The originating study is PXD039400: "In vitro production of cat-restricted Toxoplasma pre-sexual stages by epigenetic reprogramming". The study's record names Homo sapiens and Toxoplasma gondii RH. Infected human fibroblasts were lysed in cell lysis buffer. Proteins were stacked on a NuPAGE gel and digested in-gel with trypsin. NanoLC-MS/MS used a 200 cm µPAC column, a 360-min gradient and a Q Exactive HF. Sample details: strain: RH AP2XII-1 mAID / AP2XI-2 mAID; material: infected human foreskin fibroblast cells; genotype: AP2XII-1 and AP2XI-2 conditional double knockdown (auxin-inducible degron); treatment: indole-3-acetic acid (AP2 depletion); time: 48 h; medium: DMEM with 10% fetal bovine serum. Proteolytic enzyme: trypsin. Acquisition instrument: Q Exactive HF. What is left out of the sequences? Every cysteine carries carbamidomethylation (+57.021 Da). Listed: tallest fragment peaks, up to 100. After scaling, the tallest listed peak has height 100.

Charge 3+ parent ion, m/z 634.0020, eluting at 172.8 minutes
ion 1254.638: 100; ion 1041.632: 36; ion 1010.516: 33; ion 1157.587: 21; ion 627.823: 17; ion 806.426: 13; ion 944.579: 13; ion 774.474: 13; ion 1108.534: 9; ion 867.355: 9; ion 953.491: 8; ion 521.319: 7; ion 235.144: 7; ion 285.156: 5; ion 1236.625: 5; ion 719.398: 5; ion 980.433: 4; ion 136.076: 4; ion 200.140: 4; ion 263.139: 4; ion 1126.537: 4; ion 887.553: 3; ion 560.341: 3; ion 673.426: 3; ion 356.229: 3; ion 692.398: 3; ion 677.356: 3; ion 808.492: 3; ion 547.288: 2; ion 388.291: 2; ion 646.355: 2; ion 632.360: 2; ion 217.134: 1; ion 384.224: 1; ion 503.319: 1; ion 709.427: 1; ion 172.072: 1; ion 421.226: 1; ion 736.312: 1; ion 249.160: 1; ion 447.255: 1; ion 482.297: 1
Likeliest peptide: VYIGNVPFGFSSEDLKK
Confidence in the match: 0.99
Modifications: none
Formula: C89H134N20O26
Calculated mass: 1898.9778 Da
Error: +3.3 ppm
Explained intensity: 65%
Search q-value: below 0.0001
Source protein: RNA recognition motif-containing protein (BN1205_046590, B9PUI6)
Protein positions: 251-267
Precursor neutral mass: 1898.984 Da
Stretches of unproven order: V1-Y2, I3-N5, L15-K17
What each peak is:
mz,ion
388.291,y(3)
503.319,y(4)
632.360,y(5)
719.398,y(6)
806.426,y(7)
953.491,y(8)
1010.516,y(9)
1157.587,y(10)
1254.638,y(11)
627.823,y(11)++
677.356,y(12)++
263.139,b(2)
547.288,b(5)
646.355,b(6)
1236.625,y(11)-H2O
235.144,a(2)
172.072,int(GN)
285.156,int(IGN)
384.224,int(IGNV)
136.076,imm(Y)
Probably mixed in: NIPGITLLNVSK (2+), giving y(4) 447.255, y(5) 560.341, y(6) 673.426, b(7) 709.427, y(7) 774.474, y(8) 887.553, y(9) 944.579, y(10) 1041.632